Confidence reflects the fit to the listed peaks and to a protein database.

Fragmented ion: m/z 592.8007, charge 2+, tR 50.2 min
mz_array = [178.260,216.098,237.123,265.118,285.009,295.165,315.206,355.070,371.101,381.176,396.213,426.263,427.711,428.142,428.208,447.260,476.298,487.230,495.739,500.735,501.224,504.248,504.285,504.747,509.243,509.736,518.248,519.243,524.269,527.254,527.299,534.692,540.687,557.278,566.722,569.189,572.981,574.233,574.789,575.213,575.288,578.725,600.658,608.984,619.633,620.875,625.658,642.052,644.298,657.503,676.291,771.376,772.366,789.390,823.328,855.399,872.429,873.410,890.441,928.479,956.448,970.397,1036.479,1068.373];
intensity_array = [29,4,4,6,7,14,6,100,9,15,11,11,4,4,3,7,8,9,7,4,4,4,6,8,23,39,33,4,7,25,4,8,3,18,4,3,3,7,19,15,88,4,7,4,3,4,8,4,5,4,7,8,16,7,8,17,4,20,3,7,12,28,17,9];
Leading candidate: QQKEFQTYI (very high)
Modified residues: none; Chemical formula: C54H81N13O17; Calculated mass: 1183.5873 Da; From protein: WD repeat and FYVE domain-containing protein 3 (WDFY3, Q8IZQ1); Position in protein: 2001-2009; Neutral mass: 1183.587 Da; Residues the ladder does not order: K3-F5
Identified fragments: 295.165 is y_2; 396.213 is y_3; 518.248 is b_8-H2O 2+; 524.269 is y_4; 527.254 is b_8 2+; 644.298 is b_5-NH3; 771.376 is b_6-H2O; 772.366 is b_6-NH3; 789.390 is b_6; 872.429 is b_7-H2O; 873.410 is b_7-NH3; 890.441 is b_7; 928.479 is y_7; 1036.479 is b_8-NH3

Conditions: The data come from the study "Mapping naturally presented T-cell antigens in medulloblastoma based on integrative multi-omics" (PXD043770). Source species: Homo sapiens. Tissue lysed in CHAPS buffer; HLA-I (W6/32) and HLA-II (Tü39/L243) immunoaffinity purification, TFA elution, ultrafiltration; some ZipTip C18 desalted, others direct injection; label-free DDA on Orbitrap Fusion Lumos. Recorded for this sample: material: brain tumor tissue; clinical group: medulloblastoma; extract: HLA class I immunoprecipitation (W6/32). Digestion: none; peptides measured without protease treatment. Mass spectrometer: Orbitrap Fusion Lumos. Fragmentation method: CID.